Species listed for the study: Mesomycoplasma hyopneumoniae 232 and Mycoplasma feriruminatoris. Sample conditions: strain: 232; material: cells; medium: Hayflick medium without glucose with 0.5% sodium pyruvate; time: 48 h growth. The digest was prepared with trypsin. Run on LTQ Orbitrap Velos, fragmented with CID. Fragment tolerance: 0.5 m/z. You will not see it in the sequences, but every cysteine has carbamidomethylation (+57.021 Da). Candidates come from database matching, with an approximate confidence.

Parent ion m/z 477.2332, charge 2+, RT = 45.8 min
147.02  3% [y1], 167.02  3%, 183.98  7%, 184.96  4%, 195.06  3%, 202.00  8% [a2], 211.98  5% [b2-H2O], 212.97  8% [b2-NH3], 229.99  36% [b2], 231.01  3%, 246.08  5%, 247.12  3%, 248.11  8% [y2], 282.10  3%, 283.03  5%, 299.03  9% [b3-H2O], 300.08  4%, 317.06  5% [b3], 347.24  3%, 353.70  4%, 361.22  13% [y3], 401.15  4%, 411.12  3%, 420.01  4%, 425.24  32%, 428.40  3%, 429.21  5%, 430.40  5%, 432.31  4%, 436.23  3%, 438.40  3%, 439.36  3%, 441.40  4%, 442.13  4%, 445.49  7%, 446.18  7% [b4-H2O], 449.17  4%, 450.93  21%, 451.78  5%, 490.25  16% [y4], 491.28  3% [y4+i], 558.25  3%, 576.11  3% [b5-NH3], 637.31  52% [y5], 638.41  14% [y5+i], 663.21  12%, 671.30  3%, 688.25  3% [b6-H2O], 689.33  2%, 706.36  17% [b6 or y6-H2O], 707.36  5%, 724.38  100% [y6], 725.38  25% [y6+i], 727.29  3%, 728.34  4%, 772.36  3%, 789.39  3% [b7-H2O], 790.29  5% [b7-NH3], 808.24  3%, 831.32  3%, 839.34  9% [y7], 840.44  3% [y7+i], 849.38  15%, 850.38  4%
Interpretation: NDSFELTK, very strong
Calculated monoisotopic mass: 952.4502 Da
Mass error: +1.8 ppm
Intensity explained: 62%
Backbone bonds with an ion: 7 of 7
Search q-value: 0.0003
From protein: ABC3 transporter permease C-terminal domain-containing protein (mhp452, Q600K3)
Protein positions: 138-145
Organism: Mesomycoplasma hyopneumoniae
Neutral mass: 952.452 Da